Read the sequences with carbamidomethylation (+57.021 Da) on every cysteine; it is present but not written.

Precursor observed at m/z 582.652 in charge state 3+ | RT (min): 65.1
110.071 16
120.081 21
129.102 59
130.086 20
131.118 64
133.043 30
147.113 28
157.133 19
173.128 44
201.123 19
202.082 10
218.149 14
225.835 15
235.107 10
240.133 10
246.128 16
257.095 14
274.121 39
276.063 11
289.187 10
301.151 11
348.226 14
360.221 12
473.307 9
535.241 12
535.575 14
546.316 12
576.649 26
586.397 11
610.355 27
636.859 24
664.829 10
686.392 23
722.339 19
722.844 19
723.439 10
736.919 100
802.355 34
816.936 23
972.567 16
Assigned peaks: 147.113 y1 +K, 218.149 y2 +A, 289.187 y3 +A, 360.221 y4 +A, 473.307 y5 +L, 586.397 y6 +I, 972.567 y9 +EEK, 636.859 y12 2+ +NSV, 686.392 y13 2+ +V, 736.919 y14 2+ +T, 816.936 y15 2+ +C, 274.121 b2 +LC, 129.102 y1-H2O, 130.086 y1-NH3, 201.123 y2-NH3, 246.128 a2, 576.649 parent-H2O 3+, 202.082 internal NS, 301.151 internal VNS, 133.043 C(cam) immonium
Likeliest peptide: LCTVNSVEEKILAAAK
Match confidence: high, 99%
Elemental formula: C75H132N20O25S
Matched intensity: 56%
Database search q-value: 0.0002
Precursor neutral mass: 1744.934 Da
Order taken from the database: N5-V7, E8-K10

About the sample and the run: Species of origin: Homo sapiens. Sample conditions: strain: Expi293F; material: purified recombinant PBAF complex bound to acetylated nucleosome; treatment: DSS cross-linking with ADP-BeF3. Digestion enzyme: trypsin. Instrument = Q Exactive; fragmentation = HCD.